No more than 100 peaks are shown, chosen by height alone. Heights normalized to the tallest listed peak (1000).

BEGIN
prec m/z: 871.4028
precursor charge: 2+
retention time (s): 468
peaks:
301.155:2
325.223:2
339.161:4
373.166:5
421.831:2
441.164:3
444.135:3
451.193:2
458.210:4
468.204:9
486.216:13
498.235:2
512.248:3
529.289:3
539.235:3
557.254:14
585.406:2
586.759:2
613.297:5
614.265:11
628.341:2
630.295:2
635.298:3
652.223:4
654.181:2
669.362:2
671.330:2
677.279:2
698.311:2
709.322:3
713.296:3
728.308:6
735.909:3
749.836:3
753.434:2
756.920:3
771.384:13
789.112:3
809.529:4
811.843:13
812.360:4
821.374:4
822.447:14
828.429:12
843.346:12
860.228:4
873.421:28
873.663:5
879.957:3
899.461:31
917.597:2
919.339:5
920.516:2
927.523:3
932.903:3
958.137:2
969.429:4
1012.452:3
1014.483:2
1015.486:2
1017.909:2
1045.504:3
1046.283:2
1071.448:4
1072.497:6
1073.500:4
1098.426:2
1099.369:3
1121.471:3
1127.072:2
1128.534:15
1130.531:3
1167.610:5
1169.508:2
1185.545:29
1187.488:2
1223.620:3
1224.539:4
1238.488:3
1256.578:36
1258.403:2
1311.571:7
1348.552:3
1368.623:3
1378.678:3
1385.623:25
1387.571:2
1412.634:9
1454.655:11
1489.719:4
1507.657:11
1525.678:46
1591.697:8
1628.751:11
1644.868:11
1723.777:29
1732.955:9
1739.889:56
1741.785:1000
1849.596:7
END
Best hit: (ac)-ADKEAGGGDAGPRETAPT [confident]
Mods: acetylation on the N-terminus; Elemental formula: C70H112N22O30; Theoretical neutral mass: 1740.7915 Da; Error: -0.2 ppm; Bond coverage: 12 of 17; Species: Mus musculus; Neutral mass: 1740.791 Da
Fragment matches:
1741.785	precursor
1525.678	b16
1256.578	y14
899.461	y9
1185.545	y13
1385.623	y15
1128.534	y12
557.254	b5
771.384	y7
486.216	b4
843.346	b9
828.429	y8
1454.655	b15
614.265	b6
1507.657	b16-18
1628.751	y17
468.204	b4-18
728.308	b8
339.161	b3-18
1224.539	b13
539.235	b5-18
1368.623	y15-17
1014.483	y10
1015.486	y10 13C

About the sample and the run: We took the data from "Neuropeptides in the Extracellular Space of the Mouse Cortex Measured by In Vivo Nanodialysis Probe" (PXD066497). Sample source (organism): Mus musculus. Neuropeptides in the extracellular space of mouse primary somatosensory cortex were sampled in vivo with a membrane-free silicon nanodialysis probe and analysed by LC-MS (DDA-PASEF discovery, PRM-PASEF targeted). Somatosensory cortex tissue extracts were analysed by DDA to build a spectral library and to compare peptides with local mRNA expression. Take into account that no protease digestion was applied to these peptides. Spectra were acquired on timsTOF Pro.